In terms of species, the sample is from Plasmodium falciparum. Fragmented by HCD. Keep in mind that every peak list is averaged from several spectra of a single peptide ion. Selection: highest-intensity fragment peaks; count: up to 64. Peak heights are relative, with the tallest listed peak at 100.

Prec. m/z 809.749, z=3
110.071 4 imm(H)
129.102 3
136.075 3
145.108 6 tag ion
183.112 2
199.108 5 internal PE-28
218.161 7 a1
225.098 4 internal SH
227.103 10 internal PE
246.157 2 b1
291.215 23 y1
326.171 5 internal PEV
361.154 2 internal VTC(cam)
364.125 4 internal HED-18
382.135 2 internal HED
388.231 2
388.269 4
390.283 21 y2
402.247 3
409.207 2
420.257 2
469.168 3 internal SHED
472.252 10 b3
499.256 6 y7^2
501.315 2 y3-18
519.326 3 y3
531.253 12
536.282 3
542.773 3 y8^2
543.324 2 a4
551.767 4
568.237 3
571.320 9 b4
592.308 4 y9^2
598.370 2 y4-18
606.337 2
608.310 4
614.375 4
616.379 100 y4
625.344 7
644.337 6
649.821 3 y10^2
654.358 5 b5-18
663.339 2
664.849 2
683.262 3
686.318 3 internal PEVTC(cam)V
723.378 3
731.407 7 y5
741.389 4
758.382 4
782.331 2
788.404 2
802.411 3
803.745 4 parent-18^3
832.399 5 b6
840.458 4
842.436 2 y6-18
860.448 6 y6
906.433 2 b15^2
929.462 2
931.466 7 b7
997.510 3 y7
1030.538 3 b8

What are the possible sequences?
(itraq4)-TPEVTC(cam)VVVDVSHEDPEVK(itraq4)
Confidence in the match: confident, 99%

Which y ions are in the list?
y1, y2, y3, y4, y5, y6, y7, y8, y9 and y10.

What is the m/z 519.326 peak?
What appears at m/z 519.326 is y3, namely the last 3 residues (EVK), charge 1+.

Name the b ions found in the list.
b1, b3, b4, b6, b7, b8 and b15.